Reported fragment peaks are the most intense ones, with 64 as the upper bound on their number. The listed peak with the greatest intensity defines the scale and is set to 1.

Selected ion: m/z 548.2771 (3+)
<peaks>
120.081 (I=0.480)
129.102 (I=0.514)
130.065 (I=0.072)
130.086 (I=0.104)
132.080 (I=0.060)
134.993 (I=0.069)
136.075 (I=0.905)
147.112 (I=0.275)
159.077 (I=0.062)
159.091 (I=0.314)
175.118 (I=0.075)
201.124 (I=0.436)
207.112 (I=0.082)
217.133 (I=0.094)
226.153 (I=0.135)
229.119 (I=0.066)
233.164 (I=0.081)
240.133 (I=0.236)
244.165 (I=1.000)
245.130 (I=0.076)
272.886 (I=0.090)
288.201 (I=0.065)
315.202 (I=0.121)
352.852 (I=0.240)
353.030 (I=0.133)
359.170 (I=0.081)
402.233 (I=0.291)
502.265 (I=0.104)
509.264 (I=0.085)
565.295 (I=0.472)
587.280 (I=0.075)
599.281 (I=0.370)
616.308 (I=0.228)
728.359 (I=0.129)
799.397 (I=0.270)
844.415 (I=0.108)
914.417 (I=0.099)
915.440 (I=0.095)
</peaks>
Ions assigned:
y1: 147.112
y2: 244.165
y3: 315.202
y4: 402.233
y5: 565.295
y6: 728.359
y7: 799.397
y8: 914.417
b4: 502.265
b5: 616.308
b7: 844.415
y1-H2O: 129.102
y1-NH3: 130.086
y2-H2O: 226.153
b2-H2O: 240.133
b5-NH3: 599.281
int. SA: 159.077
int. LD-CO: 201.124
int. PF-CO: 217.133
int. LD: 229.119
int. PF: 245.130
int. PFN: 359.170
int. PFNLD: 587.280
imm F: 120.081
imm Y: 136.075
ID: KEPFNLDAYYSAPK, probability 0.99
Molecular formula: C77H111N17O23 | Calculated mass: 1641.8039 Da | Precursor error: +3.4 ppm | Bond coverage: 10 of 13 | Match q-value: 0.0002 | Neutral mass: 1641.809 Da | Order not fixed by the main ion series: K1-F4

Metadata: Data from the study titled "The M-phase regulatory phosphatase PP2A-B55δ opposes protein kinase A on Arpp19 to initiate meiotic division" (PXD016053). Species of origin: Xenopus laevis. Protein digestion was performed with trypsin. The peptides were measured on Q Exactive Plus.